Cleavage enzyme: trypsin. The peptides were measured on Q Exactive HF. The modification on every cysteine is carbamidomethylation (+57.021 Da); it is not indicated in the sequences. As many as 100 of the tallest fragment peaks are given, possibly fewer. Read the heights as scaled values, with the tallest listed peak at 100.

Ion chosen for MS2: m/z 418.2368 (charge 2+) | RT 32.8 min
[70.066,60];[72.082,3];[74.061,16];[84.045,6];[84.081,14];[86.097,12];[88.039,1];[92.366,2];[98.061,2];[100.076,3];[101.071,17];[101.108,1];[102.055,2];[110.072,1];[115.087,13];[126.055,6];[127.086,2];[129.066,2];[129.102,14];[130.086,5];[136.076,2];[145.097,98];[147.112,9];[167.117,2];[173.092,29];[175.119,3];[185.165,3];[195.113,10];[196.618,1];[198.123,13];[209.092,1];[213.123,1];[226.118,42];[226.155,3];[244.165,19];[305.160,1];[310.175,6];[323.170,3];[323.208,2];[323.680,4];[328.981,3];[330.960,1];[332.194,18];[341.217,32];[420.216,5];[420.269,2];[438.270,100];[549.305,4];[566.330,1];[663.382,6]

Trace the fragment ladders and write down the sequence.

Given a precursor m/z of 418.2368 and a charge of 2+, the neutral mass equals 834.459 Da.

y series, read from the C-terminus, starting from water plus a proton (19.018):
y1 147.112: +128.094 = K
y2 244.165: +97.053 = P
y3 341.217: +97.052 = P
y4 438.270: +97.053 = P
y5 566.330: +128.060 = Q
y6 663.382: +97.052 = P
Last y ion to whole peptide (MH+): 172.08 = tentatively A + T, order unknown

The steps fix [gap 172.08]PQPPPK, where a mass stands for residues that they leave open.

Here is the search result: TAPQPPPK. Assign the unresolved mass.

- TA: calculated 172.085, observed 172.08
The whole peptide comes to 834.460 Da, against 834.459 measured.

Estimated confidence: secure, 99%
Labelled peaks:
| m/z | ion |
|---|---|
| 438.270 | y4 |
| 145.097 | a2 |
| 70.066 | imm P |
| 226.118 | internal PQ |
| 341.217 | y3 |
| 173.092 | b2 |
| 244.165 | y2 |
| 332.194 | y6 2+ |
| 101.071 | imm Q |
| 74.061 | a1 |
| 84.081 | imm K-NH3 |
| 129.102 | y1-H2O |
| 198.123 | internal PQ-CO |
| 195.113 | internal PP |
| 147.112 | y1 |
| 663.382 | y6 |
| 84.045 | imm Q-NH3 |
| 130.086 | y1-NH3 |
| 549.305 | y5-NH3 |
| 323.680 | y6-NH3 2+ |
| 323.170 | internal PQP |
| 226.155 | y2-H2O |
| 167.117 | internal PP-CO |
| 323.208 | y3-H2O |
| 566.330 | y5 |
| 101.108 | imm K |